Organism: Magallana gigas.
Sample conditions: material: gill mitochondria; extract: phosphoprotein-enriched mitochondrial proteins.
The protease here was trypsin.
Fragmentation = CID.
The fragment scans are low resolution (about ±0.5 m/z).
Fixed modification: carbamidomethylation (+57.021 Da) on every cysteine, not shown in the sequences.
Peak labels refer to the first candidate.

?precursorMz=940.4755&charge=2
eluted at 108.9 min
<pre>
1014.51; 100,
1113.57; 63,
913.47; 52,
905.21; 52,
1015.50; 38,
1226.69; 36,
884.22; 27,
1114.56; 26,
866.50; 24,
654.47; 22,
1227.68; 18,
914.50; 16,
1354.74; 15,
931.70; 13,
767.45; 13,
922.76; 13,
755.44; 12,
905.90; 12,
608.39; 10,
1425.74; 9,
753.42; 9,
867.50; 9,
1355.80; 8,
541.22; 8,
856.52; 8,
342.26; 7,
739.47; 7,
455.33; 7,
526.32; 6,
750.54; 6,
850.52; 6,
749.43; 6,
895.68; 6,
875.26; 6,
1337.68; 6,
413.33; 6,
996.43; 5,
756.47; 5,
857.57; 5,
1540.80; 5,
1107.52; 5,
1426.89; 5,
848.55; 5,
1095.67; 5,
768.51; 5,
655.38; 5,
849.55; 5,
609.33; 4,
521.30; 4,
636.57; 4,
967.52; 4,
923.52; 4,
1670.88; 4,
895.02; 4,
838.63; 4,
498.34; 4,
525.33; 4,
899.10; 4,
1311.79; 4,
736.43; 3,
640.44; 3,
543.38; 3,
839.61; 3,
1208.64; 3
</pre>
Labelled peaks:
521.30: y4
608.39: y5
755.44: y6
856.52: y7
913.47: y8
1014.51: y9
1113.57: y10
1226.69: y11
1354.74: y12
1425.74: y13
1540.80: y14
884.22: y16(2+)
455.33: b4
526.32: b5
654.47: b6
767.45: b7
866.50: b8
967.52: b9
1095.67: y10-18
1208.64: y11-18
1337.68: y12-17
749.43: b7-18
750.54: b7-17
848.55: b8-18
1107.52: b11-18
498.34: a5
739.47: a7
931.70: p-18(2+)
609.33: y5 M+1
655.38: b6 M+1
756.47: y6 M+1
768.51: b7 M+1
857.57: y7 M+1
867.50: b8 M+1
914.50: y8 M+1
1015.50: y9 M+1
1114.56: y10 M+1
1227.68: y11 M+1
1355.80: y12 M+1
1426.89: y13 M+1
Proposed peptides:
- LPEDAQLVTGTFSCTLK (99%)
Mods: only the fixed ones | Formula: C82H134N20O28S | Monoisotopic mass: 1878.9397 Da | Precursor error: -1.7 ppm | Matched intensity: 78% | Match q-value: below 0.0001 | Precursor neutral mass: 1878.936 Da